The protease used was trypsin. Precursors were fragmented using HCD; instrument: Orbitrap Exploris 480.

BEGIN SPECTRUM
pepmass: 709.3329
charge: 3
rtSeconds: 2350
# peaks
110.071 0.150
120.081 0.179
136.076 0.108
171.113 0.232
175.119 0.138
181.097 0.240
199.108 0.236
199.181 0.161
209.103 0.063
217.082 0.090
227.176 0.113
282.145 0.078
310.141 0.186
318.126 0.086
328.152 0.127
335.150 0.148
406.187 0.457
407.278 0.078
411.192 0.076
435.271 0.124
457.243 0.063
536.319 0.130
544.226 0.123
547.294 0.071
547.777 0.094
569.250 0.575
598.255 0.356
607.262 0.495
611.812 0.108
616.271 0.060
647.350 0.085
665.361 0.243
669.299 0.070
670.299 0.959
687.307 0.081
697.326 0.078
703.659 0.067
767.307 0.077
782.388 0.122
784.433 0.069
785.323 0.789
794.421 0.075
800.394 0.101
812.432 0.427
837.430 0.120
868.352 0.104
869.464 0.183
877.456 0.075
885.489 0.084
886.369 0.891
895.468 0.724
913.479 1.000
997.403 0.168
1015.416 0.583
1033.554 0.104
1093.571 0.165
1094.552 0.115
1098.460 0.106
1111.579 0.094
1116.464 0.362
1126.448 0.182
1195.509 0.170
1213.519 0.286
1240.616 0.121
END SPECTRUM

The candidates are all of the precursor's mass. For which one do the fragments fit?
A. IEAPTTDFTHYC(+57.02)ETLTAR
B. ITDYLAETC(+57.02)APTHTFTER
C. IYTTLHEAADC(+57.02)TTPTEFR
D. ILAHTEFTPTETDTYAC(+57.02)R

D; ILAHTEFTPTETDTYAC(+57.02)R. Count the b and y ions that match: 1 for A, 1 for B, 1 for C and 20 for D.

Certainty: 0.99
Matched peaks: y1+ at 175.119, y2+ at 335.150, y3+ at 406.187, y4+ at 569.250, y5+ at 670.299, y6+ at 785.323, y7+ at 886.369, y8+ at 1015.416, y9+ at 1116.464, y10+ at 1213.519, y10++ at 607.262, b2+ at 227.176, b4+ at 435.271, b5+ at 536.319, b6+ at 665.361, b7+ at 812.432, b8+ at 913.479, b8++ at 457.243, b10+ at 1111.579, b11+ at 1240.616, y2-NH3+ at 318.126, y8-H2O+ at 997.403, y9-H2O+ at 1098.460, y10-H2O+ at 1195.509, y10-H2O++ at 598.255, b6-H2O+ at 647.350, b7-H2O+ at 794.421, b8-H2O+ at 895.468, b10-H2O+ at 1093.571, b11-H2O++ at 611.812, a2+ at 199.181, a4+ at 407.278, a7+ at 784.433, a8+ at 885.489, parent-NH3+++ at 703.659, int TP-CO at 171.113, int TP-H2O at 181.097, int TP at 199.108, int AH at 209.103, int TD at 217.082, int PTE-H2O at 310.141, int PTE at 328.152, int PTETD at 544.226, H immonium at 110.071, F immonium at 120.081, Y immonium at 136.076